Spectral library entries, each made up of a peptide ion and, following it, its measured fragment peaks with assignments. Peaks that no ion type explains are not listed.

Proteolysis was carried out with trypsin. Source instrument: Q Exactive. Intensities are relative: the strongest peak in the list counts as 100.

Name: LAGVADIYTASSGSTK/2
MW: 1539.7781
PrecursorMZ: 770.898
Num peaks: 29
129.102 100 y1-H2O
136.076 30 imm(Y)
147.113 10 y1
157.097 20 int. GV
157.134 40 a2
171.113 12 int. VA
185.129 62 b2
187.073 10 int. AD
201.123 16 int. DI-CO
228.134 37 int. AGV
229.117 12 int. DI
242.150 92 b3
248.161 10 y2
286.140 10 int. VAD
299.172 18 int. AGVA
300.154 12 int. ADI
313.223 48 a4
335.193 10 y3
341.219 10 b4
343.161 16 int. GVAD
392.217 20 y4
479.247 30 y5
566.278 45 y6
637.316 31 y7
738.363 46 y8
901.426 62 y9
1014.511 19 y10
1129.538 23 y11
1200.575 31 y12
Chance of being right: 99%

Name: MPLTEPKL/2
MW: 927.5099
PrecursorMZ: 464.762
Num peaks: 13
132.102 12 y1
201.105 9 a2
260.197 22 y2
294.181 20 int. PLT-H2O
312.192 13 int. PLT
342.187 13 b3
357.250 100 y3
399.244 8 y7++
441.235 23 int. PLTE
468.281 14 y4-H2O
587.341 20 y5
700.427 15 y6
797.479 19 y7
Chance of being right: 99%

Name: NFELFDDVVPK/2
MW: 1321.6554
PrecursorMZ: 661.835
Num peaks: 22
120.081 100 imm(F)
129.102 32 y1-H2O
147.113 17 y1
169.134 10 int. VP-CO
197.128 22 int. VP
215.139 22 int. EL-CO
226.155 17 y2-H2O
234.124 82 a2
243.134 14 int. EL
244.166 94 y2
245.096 24 b2-NH3
249.123 9 int. FE-CO
262.119 42 b2
277.119 11 int. FE
330.129 13 int. DDV
343.238 13 y3
374.134 11 b3-NH3
378.128 28 int. FDD
391.160 36 b3
477.197 17 int. FDDV
491.213 8 int. LFDD
819.422 9 y7
Chance of being right: 99%

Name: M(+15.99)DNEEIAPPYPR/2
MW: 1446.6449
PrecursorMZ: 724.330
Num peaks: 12
136.076 7 imm(Y)
175.119 36 y1
263.070 17 b2
272.171 16 y2
373.135 8 int. NEE
506.155 10 b4
532.287 12 y4
612.316 16 y5-NH3
629.339 100 y5
700.379 53 y6
813.465 19 y7
942.509 20 y8
Chance of being right: 99%

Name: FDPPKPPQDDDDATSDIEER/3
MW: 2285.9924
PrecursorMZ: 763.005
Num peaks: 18
120.081 100 imm(F)
175.119 40 y1
226.118 14 int. PQ
226.155 48 int. PK
235.107 42 a2
263.102 32 b2
304.161 55 y2
323.208 45 int. PPK
433.204 24 y3
546.288 74 y4
661.315 38 y5
748.347 83 y6
803.325 12 y14++
849.393 70 y7
851.856 78 y15++
920.432 40 y8
1012.954 21 y18++
1035.458 20 y9
Chance of being right: 99%